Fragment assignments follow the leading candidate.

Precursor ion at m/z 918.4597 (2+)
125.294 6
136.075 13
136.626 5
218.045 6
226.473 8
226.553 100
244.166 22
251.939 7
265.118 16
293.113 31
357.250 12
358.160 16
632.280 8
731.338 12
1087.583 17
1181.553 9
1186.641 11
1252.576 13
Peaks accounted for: y2 = 244.166 | y3 = 357.250 | y10 = 1087.583 | y11 = 1186.641 | b2 = 293.113 | a2 = 265.118 | int EVE = 358.160 | imm(Y) = 136.075
Shortlist: {"YEVEEVSC[Carbamidomethyl]GDIVVLPK": 0.90}
Modified residues: carbamidomethylation on C8 | Molecular formula: C81H130N18O28S | Calculated monoisotopic mass: 1834.9023 Da | Error: +1.4 ppm | Backbone bonds with an ion: 5 of 15 | Measured neutral mass: 1834.905 Da | Specificity: one end was not made by the enzyme | Residues whose order the peaks leave open: Y1-E2, V3-E5, S7-V13, P15-K16

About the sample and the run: Organism(s): Fervidobacterium gondwanense DSM 13020. Experimental condition: strain: DSM 13020; genome: CP126501. The protease here was trypsin. MS used: Orbitrap Exploris 480.